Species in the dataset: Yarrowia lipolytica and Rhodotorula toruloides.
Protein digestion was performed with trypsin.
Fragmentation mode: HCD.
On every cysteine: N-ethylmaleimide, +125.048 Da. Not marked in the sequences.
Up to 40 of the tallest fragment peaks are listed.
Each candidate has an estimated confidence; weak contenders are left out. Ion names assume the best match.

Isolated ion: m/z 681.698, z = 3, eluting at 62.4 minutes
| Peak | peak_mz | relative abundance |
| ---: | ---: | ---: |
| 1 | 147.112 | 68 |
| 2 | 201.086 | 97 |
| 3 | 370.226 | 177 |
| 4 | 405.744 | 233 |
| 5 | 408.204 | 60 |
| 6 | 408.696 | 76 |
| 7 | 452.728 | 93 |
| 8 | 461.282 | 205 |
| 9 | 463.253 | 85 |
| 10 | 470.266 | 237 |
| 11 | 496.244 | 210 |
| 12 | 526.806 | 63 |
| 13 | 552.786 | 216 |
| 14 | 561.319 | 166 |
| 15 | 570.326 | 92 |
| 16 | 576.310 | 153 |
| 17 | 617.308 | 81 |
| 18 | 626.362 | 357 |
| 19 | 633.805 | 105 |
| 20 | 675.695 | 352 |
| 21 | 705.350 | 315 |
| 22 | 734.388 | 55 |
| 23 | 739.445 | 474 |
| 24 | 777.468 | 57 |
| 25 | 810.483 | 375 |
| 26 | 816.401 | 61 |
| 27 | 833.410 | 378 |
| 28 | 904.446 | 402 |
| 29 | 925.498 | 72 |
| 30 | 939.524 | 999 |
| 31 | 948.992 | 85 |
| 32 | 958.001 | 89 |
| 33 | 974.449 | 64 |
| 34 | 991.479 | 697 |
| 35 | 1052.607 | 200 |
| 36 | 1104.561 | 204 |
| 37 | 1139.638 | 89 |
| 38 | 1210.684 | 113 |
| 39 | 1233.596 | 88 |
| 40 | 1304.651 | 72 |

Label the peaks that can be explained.
147.112  y1
201.086  internal AE
370.226  b7(2+)
405.744  b8(2+)
408.204  y7-H2O(2+)
408.696  y7-NH3(2+)
452.728  y8(2+)
461.282  y4
470.266  b9(2+)
496.244  y9(2+)
526.806  b10(2+)
552.786  y10(2+)
561.319  b11-H2O(2+)
570.326  b11(2+)
576.310  y5
617.308  y11(2+)
626.362  b6
675.695  precursor-H2O(3+)
705.350  y6
734.388  b14(2+)
739.445  b7
810.483  b8
833.410  y7
904.446  y8
939.524  b9
948.992  b18(2+)
974.449  y9-NH3
991.479  y9
1052.607  b10
1104.561  y10
1139.638  b11
1210.684  b12
1233.596  y11
1304.651  y12

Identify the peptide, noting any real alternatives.
1. RELGGLLAELSAQEDGTRK - confident, 99%

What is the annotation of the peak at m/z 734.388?
The ion b14(2+) accounts for m/z 734.388: the first 14 residues (RELGGLLAELSAQE), charge 2+.